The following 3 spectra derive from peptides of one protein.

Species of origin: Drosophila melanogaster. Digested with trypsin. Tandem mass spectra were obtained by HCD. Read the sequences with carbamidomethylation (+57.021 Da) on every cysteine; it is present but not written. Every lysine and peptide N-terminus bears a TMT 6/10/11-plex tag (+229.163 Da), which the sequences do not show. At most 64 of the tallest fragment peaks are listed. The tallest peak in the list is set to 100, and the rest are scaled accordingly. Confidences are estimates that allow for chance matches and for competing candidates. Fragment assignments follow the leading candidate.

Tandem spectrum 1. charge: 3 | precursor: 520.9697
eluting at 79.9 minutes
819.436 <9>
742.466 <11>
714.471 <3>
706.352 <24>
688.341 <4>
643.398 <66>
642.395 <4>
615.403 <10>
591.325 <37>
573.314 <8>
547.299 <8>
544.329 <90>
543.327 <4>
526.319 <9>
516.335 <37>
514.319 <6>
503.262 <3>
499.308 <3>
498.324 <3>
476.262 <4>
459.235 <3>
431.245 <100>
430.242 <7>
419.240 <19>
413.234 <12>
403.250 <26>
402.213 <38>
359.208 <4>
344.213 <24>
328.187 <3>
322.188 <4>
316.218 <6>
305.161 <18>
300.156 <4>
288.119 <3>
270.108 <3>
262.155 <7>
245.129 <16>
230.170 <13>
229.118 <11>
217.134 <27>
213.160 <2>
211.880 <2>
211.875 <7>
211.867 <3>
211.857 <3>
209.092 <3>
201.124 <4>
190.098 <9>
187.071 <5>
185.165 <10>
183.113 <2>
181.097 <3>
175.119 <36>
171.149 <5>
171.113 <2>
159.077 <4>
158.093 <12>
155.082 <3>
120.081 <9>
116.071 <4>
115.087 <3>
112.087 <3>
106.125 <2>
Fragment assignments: 112.087 = imm R-NH3, 120.081 = imm F, 158.093 = y1-NH3, 159.077 = int. DA-CO, 175.119 = y1, 183.113 = int. SI-H2O, 185.165 = int. IV-CO, 187.071 = int. DA, 201.124 = int. SI, 213.160 = int. IV, 217.134 = int. PF-CO, 229.118 = int. ID, 230.170 = tag ion, 245.129 = int. PF, 270.108 = int. DAT-H2O, 288.119 = int. DAT, 300.156 = int. IDA, 305.161 = y2-NH3, 316.218 = a1, 322.188 = y2, 328.187 = int. VID, 344.213 = b1, 402.213 = y3-NH3, 403.250 = a2, 413.234 = b2-H2O, 419.240 = y3, 431.245 = b2, 503.262 = y4-NH3, 516.335 = a3, 526.319 = b3-H2O, 544.329 = b3, 573.314 = y5-H2O, 591.325 = y5, 615.403 = a4, 643.398 = b4, 688.341 = y6-H2O, 706.352 = y6, 714.471 = a5, 742.466 = b5, 819.436 = y7
Match: NSIVVIDATPFR (99%)

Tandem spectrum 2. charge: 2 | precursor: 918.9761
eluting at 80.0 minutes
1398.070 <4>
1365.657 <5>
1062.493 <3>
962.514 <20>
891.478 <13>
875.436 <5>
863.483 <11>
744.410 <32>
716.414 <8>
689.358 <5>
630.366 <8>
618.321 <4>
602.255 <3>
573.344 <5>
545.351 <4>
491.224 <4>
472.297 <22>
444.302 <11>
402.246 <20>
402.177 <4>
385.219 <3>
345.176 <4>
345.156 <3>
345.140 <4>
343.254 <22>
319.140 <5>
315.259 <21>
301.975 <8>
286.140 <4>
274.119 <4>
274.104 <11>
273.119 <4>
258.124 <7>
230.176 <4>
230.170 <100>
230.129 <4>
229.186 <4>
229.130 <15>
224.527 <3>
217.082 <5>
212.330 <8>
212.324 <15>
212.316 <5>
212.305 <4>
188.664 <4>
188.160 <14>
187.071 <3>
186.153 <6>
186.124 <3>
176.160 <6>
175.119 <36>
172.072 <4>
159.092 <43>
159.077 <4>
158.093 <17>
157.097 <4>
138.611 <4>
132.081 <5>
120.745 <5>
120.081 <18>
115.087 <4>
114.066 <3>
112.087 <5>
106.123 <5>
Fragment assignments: 112.087 = imm R-NH3, 120.081 = imm F, 157.097 = int. GV, 158.093 = y1-NH3, 159.077 = int. TG, 159.092 = imm W, 172.072 = int. GN, 175.119 = y1, 187.071 = int. EG, 217.082 = int. SE, 229.130 = y2-NH3, 230.129 = int. AW-CO, 230.170 = tag ion, 258.124 = int. AW, 273.119 = int. TGN, 274.104 = int. SEG, 286.140 = int. EGV, 315.259 = a1, 319.140 = int. GNF, 343.254 = b1, 345.140 = int. ASEG, 345.156 = int. WAS, 385.219 = y4-NH3, 402.246 = y4, 444.302 = a2, 472.297 = b2, 545.351 = a3, 573.344 = b3, 618.321 = y6, 630.366 = b4, 689.358 = y7, 716.414 = a5, 744.410 = b5, 863.483 = a6, 875.436 = y8, 891.478 = b6, 962.514 = b7, 1365.657 = y13
Match: LETGNFAWASEGVAR (99%)

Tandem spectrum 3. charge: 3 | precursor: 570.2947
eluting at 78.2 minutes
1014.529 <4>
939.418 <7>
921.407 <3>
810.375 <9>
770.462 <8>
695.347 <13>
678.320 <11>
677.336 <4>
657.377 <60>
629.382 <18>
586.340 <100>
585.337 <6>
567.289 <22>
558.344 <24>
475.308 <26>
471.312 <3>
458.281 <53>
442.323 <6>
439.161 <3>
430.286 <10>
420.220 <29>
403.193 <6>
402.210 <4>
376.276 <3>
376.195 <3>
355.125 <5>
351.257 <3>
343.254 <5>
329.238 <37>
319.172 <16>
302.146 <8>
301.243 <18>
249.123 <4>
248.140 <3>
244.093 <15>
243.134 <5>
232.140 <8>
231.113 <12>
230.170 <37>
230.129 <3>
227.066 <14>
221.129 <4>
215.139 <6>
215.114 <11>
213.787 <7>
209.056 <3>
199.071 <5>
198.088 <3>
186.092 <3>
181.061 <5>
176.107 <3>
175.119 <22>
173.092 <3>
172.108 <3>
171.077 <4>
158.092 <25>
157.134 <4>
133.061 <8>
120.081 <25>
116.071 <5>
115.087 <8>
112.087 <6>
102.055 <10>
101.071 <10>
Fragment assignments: 101.071 = imm Q, 102.055 = imm E, 112.087 = imm R-NH3, 120.081 = imm F, 158.092 = y1-NH3, 175.119 = y1, 215.114 = y2-NH3, 215.139 = int. LE-CO, 221.129 = int. FT-CO, 230.170 = tag ion, 231.113 = int. FT-H2O, 232.140 = y2, 243.134 = int. LE, 244.093 = int. DQ, 249.123 = int. FT, 301.243 = a1, 302.146 = y3-NH3, 319.172 = y3, 329.238 = b1, 402.210 = y4-H2O, 403.193 = y4-NH3, 420.220 = y4, 430.286 = a2, 458.281 = b2, 558.344 = a3, 567.289 = y5, 586.340 = b3, 629.382 = a4, 657.377 = b4, 677.336 = y6-H2O, 678.320 = y6-NH3, 695.347 = y6, 770.462 = b5, 810.375 = y7, 921.407 = y8-H2O, 939.418 = y8, 1014.529 = b7
Match: VEQALEDQFTSGR (99%)

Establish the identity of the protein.
Small ribosomal subunit protein eS8 (RpS8, Q8MLY8).

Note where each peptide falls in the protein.
LETGNFAWASEGVAR (60-74), NSIVVIDATPFR (99-110), VEQALEDQFTSGR (160-172).

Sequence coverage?
19%, that is 40 of 208 residues.